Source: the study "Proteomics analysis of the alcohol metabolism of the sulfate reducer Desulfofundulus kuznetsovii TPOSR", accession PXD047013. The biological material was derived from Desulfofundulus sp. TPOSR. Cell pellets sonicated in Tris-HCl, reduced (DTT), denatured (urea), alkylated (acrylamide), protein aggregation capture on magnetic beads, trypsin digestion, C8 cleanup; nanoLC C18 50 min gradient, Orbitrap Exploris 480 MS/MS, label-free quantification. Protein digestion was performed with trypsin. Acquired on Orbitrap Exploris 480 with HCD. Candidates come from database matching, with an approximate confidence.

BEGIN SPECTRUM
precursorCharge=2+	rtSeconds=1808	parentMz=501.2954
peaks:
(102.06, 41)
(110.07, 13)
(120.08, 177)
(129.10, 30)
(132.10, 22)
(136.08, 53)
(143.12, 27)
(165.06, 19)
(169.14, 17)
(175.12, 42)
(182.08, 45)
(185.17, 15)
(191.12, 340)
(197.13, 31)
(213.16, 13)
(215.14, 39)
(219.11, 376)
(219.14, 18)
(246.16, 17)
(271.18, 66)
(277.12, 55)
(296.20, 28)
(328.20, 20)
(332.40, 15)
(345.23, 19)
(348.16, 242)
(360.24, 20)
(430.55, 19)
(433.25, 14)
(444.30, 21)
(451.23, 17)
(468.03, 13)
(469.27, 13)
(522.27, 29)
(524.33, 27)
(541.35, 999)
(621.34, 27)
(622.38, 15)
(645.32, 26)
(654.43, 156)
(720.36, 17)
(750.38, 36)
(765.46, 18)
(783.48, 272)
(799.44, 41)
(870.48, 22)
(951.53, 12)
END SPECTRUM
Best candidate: AFEIPVVAR (secure)
Formula: C47H76N12O12
Calculated monoisotopic mass: 1000.5706 Da
Error: +5.7 ppm
Matched intensity: 82%
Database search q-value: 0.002
Protein match: 6,7-dimethyl-8-ribityllumazine synthase (ribH, A0A1M6KFX8)
Location: 57-65
Neutral mass: 1000.576 Da
Cleavage: one end was not made by the enzyme
Order taken from the database: A1-F2
Fragment assignments:
  175.12 y1
  246.16 y2
  345.23 y3
  444.30 y4
  541.35 y5
  271.18 y5++
  654.43 y6
  783.48 y7
  219.11 b2
  348.16 b3
  328.20 y3-NH3
  765.46 y7-H2O
  191.12 a2
  169.14 int(PV-CO)
  197.13 int(PV)
  277.12 int(FE)
  296.20 int(PVV)
  102.06 imm E
  120.08 imm F